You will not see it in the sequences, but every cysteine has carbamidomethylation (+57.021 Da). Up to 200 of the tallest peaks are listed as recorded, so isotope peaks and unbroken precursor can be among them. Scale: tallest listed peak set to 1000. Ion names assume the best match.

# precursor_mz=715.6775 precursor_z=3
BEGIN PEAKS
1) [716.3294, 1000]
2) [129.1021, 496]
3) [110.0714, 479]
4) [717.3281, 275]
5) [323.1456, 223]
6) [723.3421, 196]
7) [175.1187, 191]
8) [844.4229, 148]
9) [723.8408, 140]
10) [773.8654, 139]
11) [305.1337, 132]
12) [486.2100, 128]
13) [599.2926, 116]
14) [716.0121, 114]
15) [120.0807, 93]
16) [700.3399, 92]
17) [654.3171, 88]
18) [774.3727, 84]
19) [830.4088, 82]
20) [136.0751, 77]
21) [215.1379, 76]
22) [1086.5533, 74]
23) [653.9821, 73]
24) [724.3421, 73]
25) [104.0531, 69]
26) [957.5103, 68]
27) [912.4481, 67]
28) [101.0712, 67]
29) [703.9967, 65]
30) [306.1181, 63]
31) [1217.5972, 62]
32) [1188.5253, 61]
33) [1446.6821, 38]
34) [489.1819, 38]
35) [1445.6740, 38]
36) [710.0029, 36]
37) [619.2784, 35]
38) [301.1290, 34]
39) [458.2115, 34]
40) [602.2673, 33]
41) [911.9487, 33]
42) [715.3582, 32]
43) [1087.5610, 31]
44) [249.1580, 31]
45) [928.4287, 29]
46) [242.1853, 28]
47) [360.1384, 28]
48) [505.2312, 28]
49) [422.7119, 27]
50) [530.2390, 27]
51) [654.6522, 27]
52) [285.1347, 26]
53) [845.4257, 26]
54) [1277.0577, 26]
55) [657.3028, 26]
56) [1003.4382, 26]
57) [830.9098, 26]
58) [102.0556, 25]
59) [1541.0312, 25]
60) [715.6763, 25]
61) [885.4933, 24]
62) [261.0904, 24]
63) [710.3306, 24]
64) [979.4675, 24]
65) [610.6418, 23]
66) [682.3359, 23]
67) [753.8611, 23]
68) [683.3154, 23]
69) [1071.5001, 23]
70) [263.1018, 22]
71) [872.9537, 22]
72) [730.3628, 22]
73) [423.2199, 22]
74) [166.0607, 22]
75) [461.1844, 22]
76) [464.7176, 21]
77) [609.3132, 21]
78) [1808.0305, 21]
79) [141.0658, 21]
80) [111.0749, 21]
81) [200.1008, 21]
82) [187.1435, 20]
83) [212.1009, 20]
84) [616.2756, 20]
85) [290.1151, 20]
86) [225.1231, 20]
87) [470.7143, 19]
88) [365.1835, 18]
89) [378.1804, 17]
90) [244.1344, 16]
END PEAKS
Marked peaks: 110.0714 = immonium H, 323.1456 = b3, 723.3421 = y13++, 175.1187 = y1, 844.4229 = y8, 723.8408 = y13++ isotope, 773.8654 = y14++, 305.1337 = b3-H2O, 486.2100 = b4, 599.2926 = b5, 700.3399 = b6, 654.3171 = y17+++ isotope, 774.3727 = y14++ isotope, 830.4088 = y15++, 136.0751 = immonium Y, 215.1379 = IT internal, 1086.5533 = y10, 653.9821 = y17+++, 724.3421 = y13++ 2nd isotope, 104.0531 = immonium M, 957.5103 = y9, 912.4481 = y16++ isotope, 306.1181 = b3-NH3, 1217.5972 = y11, 1188.5253 = b10, 1446.6821 = y13 isotope, 489.1819 = PMME internal, 1445.6740 = y13, 710.0029 = precursor-NH3+++, 619.2784 = y6, 301.1290 = HY internal, 458.2115 = a4, 602.2673 = PMMEL internal, 911.9487 = y16++, 1087.5610 = y10 isotope, 928.4287 = b8, 242.1853 = LK internal, 360.1384 = PMM internal, 505.2312 = y5, 422.7119 = y8++, 530.2390 = b9++, 654.6522 = y17+++ 2nd isotope, 845.4257 = y8 isotope, 830.9098 = y15++ isotope, 102.0556 = immonium E, 715.6763 = precursor+++, 261.0904 = ME internal, 682.3359 = b6-H2O, 683.3154 = b6-NH3, 730.3628 = PMMELK internal, 461.1844 = TPMM internal, 464.7176 = b8++, 111.0749 = immonium H isotope, 187.1435 = IT-CO internal, 212.1009 = PN internal
Call: ANHYITPMMELKPNAGSDR
Confidence in the match: confident, 99%
Other candidates: n/a
PTMs: none; Molecular formula: C91H145N27O29S2; Calculated monoisotopic mass: 2144.0143 Da; Mass error: -1.7 ppm; Share of listed intensity explained: 58%; Bonds covered: 12 of 18; From protein: Ran-specific GTPase-activating protein (RANBP1, P43487); Neutral mass: 2144.011 Da; Residues the ladder does not order: A1-N2, P7-M8, K12-P13, A15-D18

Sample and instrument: The sample analysed here came from Homo sapiens. The sample: material: cultured cells; method: SILAC triplex (light, medium, heavy), Q Exactive HCD DDA; mixed cell types: embryonic stem cells, embryonic stem cell-derived MSC, bone marrow-derived MSC; extract: cytosolic protein fraction; fraction: 8. Peptide fragmentation: HCD.